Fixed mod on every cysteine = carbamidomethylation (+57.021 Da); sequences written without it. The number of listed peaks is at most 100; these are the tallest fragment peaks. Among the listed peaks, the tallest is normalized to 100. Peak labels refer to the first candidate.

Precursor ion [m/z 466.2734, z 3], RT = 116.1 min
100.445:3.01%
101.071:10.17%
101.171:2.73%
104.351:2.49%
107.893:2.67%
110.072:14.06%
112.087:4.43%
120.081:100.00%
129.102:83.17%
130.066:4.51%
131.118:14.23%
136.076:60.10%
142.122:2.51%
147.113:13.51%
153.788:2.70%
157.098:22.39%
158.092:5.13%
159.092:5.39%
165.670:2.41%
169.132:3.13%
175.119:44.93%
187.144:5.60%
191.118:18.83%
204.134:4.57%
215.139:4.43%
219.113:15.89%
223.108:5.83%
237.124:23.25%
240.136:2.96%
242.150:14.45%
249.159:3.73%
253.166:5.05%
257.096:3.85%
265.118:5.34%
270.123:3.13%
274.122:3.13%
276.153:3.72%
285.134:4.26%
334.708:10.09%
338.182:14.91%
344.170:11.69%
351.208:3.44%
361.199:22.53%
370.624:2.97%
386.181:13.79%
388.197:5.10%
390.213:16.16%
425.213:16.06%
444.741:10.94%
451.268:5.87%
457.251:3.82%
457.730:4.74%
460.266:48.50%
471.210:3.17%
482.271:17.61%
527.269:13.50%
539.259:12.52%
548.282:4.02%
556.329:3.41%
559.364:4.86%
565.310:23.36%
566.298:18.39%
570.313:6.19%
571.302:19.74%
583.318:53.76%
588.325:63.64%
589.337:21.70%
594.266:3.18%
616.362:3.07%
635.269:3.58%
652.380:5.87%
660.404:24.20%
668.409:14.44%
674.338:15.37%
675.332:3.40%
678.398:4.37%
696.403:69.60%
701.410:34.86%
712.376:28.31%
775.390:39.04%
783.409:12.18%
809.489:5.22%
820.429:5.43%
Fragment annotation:
- 101.071: Q immonium
- 112.087: R-NH3 immonium
- 158.092: y_1-NH3
- 159.092: W immonium
- 175.119: y_1
- 253.166: b_2-NH3
- 344.170: y_2-NH3
- 351.208: y_5++
- 361.199: y_2
- 460.266: y_3
- 482.271: b_4
- 565.310: b_5-H2O
- 566.298: b_5-NH3
- 570.313: y_4-H2O
- 571.302: y_4-NH3
- 583.318: b_5
- 588.325: y_4
- 668.409: a_6
- 678.398: b_6-H2O
- 696.403: b_6
- 701.410: y_5
- 809.489: b_7
Sequence: IRPDTIIQVWR
Chance of being right: 0.99
Theoretical neutral mass: 1395.7987 Da; Precursor mass error: -0.2 ppm; Share of listed intensity explained: 39%; Backbone bonds with an ion: 7 of 10; Stretches of unproven order: I1-D4

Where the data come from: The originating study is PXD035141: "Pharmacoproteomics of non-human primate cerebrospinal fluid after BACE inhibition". Material from Macaca mulatta was analysed. Sample conditions: material: cerebrospinal fluid. The sample was digested using trypsin. MS instrument: Q Exactive | fragmentation: HCD.